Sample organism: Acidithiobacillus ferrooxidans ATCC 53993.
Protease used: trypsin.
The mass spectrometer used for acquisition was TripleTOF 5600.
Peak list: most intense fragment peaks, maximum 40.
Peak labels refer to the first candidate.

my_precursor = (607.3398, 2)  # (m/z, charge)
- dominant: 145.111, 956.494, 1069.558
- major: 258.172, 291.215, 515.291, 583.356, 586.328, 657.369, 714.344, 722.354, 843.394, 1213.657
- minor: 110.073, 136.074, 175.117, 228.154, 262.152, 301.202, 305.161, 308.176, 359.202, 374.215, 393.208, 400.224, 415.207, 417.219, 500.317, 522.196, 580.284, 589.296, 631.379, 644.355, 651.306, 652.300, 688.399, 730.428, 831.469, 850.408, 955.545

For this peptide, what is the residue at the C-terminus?
Arginine, written R.

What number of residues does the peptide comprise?
Peptide length = 8 residues.

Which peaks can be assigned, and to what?
* 175.117 = y1 +R
* 714.344 = y5
* 843.394 = y6 +E
* 956.494 = y7 +I
* 500.317 = b3 +[+144.1021]-IIE
* 305.161 = y2-NH3
* 583.356 = b4-H2O
* 1213.657 = precursor
* 136.074 = imm Y

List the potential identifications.
[+144.1021]-IIETYQFR [95%]

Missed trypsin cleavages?
No.

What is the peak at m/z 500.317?
m/z 500.317 corresponds to b3, i.e. the first 3 residues (IIE), charge 1+.

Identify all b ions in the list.
b3.

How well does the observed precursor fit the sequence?
The mass error is +2.1 ppm, as the calculated m/z is 607.3385.